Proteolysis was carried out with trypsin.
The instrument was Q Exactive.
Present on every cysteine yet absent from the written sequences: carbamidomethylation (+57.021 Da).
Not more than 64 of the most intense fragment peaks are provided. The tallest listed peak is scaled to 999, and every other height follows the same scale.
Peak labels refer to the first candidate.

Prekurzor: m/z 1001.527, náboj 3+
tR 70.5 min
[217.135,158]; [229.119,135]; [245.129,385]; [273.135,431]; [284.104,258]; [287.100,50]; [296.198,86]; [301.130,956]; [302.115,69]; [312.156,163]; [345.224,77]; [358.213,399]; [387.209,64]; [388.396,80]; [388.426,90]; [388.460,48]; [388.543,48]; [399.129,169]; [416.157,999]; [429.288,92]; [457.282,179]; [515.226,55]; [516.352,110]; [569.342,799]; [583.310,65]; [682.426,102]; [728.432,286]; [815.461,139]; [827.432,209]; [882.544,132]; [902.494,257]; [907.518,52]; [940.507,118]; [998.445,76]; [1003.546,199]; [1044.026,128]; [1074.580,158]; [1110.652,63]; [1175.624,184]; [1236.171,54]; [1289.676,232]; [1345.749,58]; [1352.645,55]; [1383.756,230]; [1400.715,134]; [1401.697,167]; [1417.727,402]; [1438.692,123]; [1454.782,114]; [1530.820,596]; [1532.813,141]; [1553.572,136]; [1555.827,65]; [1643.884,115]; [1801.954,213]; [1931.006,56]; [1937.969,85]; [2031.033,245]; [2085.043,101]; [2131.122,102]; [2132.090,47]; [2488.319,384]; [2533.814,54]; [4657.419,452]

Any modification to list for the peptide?
The answer is no.

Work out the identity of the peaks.
y4 = 516.352; y6 +PD = 728.432; y7 +S = 815.461; y8 +S = 902.494; y9 +T = 1003.546; y10 +A = 1074.580; y11 +T = 1175.624; y12 +N = 1289.676; y13 +Q = 1417.727; y14 +I = 1530.820; y15 +I = 1643.884; y17 +GT = 1801.954; y18 +E = 1931.006; y20 +VT = 2131.122; y23 +PFI = 2488.319; b2 +NW = 301.130; b3 +D = 416.157; b4 +V = 515.226; y13-NH3 = 1400.715; y23-NH3^2 = 1236.171; b2-NH3 = 284.104; b3-NH3 = 399.129; a2 = 273.135; int(PF-CO) = 217.135; int(PF) = 245.129; int(WD) = 302.115; int(DVP) = 312.156; int(PFI) = 358.213; int(VPFI) = 457.282

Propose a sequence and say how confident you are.
NWDVPFIVTEGTIIQNTATSSPDQIKK
Certainty: firm, 99%
Could also be: none close

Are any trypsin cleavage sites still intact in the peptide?
1 in total, after K26.

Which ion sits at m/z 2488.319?
The peak at m/z 2488.319 is assigned to y23, which represents the last 23 residues (PFIVTEGTIIQNTATSSPDQIKK), charge 1+.